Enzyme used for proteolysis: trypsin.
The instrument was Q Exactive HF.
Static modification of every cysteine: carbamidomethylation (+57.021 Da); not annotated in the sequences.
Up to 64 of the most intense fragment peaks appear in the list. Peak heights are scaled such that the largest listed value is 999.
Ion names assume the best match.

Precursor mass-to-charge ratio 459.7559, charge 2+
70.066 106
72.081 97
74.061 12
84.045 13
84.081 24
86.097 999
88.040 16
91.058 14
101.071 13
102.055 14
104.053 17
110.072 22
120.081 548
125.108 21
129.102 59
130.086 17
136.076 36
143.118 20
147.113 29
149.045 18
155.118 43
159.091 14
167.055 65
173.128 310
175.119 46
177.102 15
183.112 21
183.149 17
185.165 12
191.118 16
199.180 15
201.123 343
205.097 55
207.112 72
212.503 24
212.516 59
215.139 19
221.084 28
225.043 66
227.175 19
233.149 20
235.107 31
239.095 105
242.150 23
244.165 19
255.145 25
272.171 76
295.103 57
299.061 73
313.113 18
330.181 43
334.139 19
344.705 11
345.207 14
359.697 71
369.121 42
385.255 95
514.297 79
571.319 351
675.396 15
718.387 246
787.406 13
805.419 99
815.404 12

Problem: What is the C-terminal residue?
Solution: Arginine (R).

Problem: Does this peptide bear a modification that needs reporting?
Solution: No modification to report.

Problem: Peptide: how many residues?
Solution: Residues: 8.

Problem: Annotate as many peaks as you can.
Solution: 175.119: y1 | 272.171: y2 | 385.255: y3 | 514.297: y4 | 571.319: y5 | 718.387: y6 | 359.697: y6²⁺ | 805.419: y7 | 201.123: b2 | 255.145: y2-NH3 | 787.406: y7-H2O | 183.112: b2-H2O | 330.181: b3-H2O | 173.128: a2 | 177.102: internal FG-CO | 205.097: internal FG | 207.112: internal SF-CO | 235.107: internal SF | 334.139: internal FGE | 70.066: imm. P | 84.045: imm. E-H2O | 86.097: imm. L/I | 102.055: imm. E | 120.081: imm. F

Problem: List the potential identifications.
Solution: LSFGELPR
Confidence: almost certain, 99%
Close rivals: -

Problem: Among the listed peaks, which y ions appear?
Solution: y1, y2, y3, y4, y5, y6 and y7.